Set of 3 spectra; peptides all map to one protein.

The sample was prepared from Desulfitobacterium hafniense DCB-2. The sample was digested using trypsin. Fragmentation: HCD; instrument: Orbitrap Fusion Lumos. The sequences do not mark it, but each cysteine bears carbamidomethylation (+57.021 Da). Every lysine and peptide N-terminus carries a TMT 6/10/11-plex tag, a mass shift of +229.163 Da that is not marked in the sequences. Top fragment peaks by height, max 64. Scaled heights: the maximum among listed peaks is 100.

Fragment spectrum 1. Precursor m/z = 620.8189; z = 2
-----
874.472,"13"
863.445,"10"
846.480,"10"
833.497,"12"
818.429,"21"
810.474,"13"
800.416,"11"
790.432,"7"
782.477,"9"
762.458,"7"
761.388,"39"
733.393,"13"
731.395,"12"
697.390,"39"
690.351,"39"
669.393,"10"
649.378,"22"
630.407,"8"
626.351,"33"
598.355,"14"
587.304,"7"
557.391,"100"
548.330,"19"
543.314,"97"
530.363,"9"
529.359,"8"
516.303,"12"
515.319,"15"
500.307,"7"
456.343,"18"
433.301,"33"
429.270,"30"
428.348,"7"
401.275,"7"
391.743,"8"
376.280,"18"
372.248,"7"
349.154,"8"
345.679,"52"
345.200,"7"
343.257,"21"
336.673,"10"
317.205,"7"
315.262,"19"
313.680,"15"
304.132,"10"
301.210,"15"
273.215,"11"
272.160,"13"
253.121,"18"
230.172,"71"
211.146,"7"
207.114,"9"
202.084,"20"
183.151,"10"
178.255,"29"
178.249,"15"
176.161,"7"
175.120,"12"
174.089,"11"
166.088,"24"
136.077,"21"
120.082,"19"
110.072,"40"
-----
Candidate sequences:
1. AQNM(ox)ALNSF: 99%
Interpreted peaks: 120.082 (Imm-F) | 166.088 (y1) | 230.172 (intact tag) | 253.121 (y2) | 273.215 (a1) | 301.210 (b1) | 349.154 (y3-H2O) | 401.275 (a2) | 429.270 (b2) | 515.319 (a3) | 543.314 (b3) | 626.351 (b4-CH4SO) | 690.351 (b4) | 697.390 (b5-CH4SO) | 733.393 (a5) | 761.388 (b5) | 810.474 (b6-CH4SO) | 846.480 (a6) | 874.472 (b6)

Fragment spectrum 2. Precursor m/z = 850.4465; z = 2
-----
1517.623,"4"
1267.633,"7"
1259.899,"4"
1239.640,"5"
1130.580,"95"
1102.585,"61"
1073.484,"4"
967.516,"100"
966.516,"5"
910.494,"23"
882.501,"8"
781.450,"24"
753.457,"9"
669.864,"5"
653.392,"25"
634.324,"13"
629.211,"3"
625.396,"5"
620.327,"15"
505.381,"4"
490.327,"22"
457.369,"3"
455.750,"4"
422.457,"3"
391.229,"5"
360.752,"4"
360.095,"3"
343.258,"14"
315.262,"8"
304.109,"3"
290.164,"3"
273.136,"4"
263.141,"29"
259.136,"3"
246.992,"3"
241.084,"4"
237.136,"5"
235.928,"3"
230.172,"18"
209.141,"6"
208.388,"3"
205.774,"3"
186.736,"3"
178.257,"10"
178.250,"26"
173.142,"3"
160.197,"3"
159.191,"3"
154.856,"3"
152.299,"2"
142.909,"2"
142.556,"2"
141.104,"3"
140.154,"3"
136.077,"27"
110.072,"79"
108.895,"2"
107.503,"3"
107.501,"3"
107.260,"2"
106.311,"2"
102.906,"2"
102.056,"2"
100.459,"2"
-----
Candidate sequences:
1. IFYQEGYHVAPF: 99%
Interpreted peaks: 102.056 (Imm-E) | 110.072 (Imm-H) | 136.077 (Imm-Y) | 209.141 (HV-CO internal) | 230.172 (intact tag) | 237.136 (HV internal) | 263.141 (y2) | 315.262 (a1) | 343.258 (b1) | 490.327 (b2) | 625.396 (a3) | 634.324 (b8++) | 653.392 (b3) | 753.457 (a4) | 781.450 (b4) | 882.501 (a5) | 910.494 (b5) | 967.516 (b6) | 1102.585 (a7) | 1130.580 (b7) | 1239.640 (a8) | 1267.633 (b8)

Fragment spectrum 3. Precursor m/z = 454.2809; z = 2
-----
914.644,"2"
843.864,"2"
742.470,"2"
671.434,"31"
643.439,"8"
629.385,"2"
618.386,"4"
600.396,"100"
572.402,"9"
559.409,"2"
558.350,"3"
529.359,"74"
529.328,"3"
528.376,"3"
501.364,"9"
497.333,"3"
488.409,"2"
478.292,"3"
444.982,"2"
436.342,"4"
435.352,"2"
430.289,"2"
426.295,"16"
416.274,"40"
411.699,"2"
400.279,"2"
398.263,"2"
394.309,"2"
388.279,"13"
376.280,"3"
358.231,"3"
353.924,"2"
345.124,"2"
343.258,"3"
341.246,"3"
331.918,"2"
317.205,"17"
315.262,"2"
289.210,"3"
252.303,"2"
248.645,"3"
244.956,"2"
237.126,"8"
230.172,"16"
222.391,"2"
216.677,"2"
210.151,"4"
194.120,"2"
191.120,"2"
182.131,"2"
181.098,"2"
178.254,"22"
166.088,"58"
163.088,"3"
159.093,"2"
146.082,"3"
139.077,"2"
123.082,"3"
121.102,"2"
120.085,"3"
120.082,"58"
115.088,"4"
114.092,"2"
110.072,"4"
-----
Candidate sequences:
1. SVLAAAF: 98%
Interpreted peaks: 120.082 (Imm-F) | 166.088 (y1) | 230.172 (intact tag) | 237.126 (y2) | 289.210 (a1) | 317.205 (b1) | 388.279 (a2) | 398.263 (b2-H2O) | 416.274 (b2) | 501.364 (a3) | 529.359 (b3) | 572.402 (a4) | 600.396 (b4) | 643.439 (a5) | 671.434 (b5) | 742.470 (b6)

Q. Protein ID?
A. Cobyric acid synthase (cobQ, B8G242).

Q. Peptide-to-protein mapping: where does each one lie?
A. SVLAAAF (22-28), IFYQEGYHVAPF (31-42), AQNMALNSF (44-52).

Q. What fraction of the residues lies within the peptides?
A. 5% (28 of 514 residues).